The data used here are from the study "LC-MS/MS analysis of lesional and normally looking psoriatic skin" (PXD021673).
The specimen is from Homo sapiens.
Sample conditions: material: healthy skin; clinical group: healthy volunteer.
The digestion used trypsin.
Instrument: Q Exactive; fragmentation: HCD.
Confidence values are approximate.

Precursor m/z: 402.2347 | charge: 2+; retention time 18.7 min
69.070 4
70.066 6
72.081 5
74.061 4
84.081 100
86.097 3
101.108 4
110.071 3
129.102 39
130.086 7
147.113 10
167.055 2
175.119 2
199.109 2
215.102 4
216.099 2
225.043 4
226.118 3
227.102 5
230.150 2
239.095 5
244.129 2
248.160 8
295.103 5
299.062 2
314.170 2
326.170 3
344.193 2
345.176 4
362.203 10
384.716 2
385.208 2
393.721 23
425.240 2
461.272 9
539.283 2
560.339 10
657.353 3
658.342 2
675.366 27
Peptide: KDVVNTK [confident, 99%]
Modifications: none
Elemental formula: C34H62N10O12
Explained intensity: 87%
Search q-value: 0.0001
Source protein: Tetranectin (CLEC3B, P05452)
Order taken from the database: none
Fragment annotation:
84.081: Imm-K-NH3
129.102: y1-H2O+
675.366: y6+
393.721: parent-NH3++
560.339: y5+
147.113: y1+
362.203: y3+
461.272: y4+
248.160: y2+
130.086: y1-NH3+
72.081: Imm-V
227.102: b2-NH3+
101.108: a1+
345.176: y3-NH3+
215.102: int DV
74.061: Imm-T
657.353: b6+
326.170: b3-NH3+
226.118: b2-H2O+
658.342: y6-NH3+
244.129: b2+
314.170: int DVV
539.283: b5-NH3+
344.193: y3-H2O+
425.240: b4-NH3+
230.150: y2-H2O+
216.099: int NT